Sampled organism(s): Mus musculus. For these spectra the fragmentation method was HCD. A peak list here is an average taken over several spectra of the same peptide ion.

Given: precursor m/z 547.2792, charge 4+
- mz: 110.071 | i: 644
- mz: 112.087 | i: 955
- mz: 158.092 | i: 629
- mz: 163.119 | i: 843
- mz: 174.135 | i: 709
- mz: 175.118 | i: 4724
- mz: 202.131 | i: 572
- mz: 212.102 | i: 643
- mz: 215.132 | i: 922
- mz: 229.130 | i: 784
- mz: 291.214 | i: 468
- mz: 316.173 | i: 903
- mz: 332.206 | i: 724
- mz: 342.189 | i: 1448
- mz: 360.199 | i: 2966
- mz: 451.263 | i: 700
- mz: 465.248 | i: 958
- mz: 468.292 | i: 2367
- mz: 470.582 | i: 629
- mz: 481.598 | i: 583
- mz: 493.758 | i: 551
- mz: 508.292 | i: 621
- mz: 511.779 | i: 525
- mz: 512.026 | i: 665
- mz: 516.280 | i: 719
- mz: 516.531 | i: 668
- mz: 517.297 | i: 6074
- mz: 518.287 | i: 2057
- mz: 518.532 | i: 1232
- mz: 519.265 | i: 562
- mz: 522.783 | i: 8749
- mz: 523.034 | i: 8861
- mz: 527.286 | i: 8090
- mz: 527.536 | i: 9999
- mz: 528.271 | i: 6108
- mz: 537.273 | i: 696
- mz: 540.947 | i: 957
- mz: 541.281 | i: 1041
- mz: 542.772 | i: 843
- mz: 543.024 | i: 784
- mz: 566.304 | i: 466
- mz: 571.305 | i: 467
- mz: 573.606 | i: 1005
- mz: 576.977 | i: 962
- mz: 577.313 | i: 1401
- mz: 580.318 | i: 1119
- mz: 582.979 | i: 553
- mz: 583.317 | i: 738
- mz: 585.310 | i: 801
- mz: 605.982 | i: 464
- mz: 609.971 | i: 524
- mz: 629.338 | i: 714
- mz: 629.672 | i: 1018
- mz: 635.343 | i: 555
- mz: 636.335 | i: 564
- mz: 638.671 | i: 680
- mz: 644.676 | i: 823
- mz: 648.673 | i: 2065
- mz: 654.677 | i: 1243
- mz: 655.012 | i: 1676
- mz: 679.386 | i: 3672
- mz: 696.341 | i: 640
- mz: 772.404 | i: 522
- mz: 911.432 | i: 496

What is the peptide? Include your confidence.
  (+144.10)-GGTPAGSTRGS(+79.97)PTRPNPPVR [highly likely, 85%]
  (+144.10)-GGTPAGSTRGSPT(+79.97)RPNPPVR [less likely, 15%]

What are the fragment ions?
175.118 is y1 | 468.292 is y4 | 679.386 is y6 | 517.297 is y9^2 | 202.131 is b1 | 360.199 is b3 | 585.310 is b6 | 465.248 is b9^2 | 493.758 is b10^2 | 573.606 is b16^3 | 158.092 is y1-NH3 | 451.263 is y4-NH3 | 508.292 is y9-H2O^2 | 580.318 is y11-H3PO4^2 | 342.189 is b3-H2O | 174.135 is a1 | 332.206 is a3 | 522.783 is parent-H3PO4^4 | 542.772 is parent-H2O^4 | 543.024 is parent-NH3^4 | 212.102 is internal PN | 566.304 is internal PTRPN | 112.087 is imm. R-NH3 | 523.034 is parent-H3PO4^4 iso1

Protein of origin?
Dihydropyrimidinase-related protein 3 (Dpysl3, Q62188), residues 512 to 531.

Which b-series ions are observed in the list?
b1, b3, b6, b9, b10 and b16.

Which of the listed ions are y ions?
y1, y4, y6 and y9.